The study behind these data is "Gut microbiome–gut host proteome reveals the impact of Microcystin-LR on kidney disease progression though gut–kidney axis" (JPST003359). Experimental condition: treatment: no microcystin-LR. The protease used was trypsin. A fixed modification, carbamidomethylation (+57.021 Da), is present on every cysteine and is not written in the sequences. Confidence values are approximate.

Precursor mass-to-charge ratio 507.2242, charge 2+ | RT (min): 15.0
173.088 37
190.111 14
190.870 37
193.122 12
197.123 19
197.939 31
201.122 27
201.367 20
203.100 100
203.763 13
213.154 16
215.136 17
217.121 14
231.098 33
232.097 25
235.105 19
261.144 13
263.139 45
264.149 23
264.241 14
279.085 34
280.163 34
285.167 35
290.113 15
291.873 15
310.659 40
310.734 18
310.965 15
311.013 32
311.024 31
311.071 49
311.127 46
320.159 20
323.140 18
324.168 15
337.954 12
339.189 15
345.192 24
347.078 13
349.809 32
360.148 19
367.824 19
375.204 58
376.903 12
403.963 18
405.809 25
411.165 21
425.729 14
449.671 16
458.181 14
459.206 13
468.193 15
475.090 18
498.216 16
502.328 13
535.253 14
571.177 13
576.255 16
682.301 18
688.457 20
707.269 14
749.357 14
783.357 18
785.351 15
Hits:
1. TETFCPMK - 0.90
Theoretical neutral mass: 1012.4358 Da | Explained intensity: 16% | Bonds covered: 3 of 7 | Neutral mass: 1012.434 Da
Ion assignments: 375.204: y3; 682.301: y5; 783.357: y6; 231.098: b2; 203.100: a2; 498.216: p-H2O 2+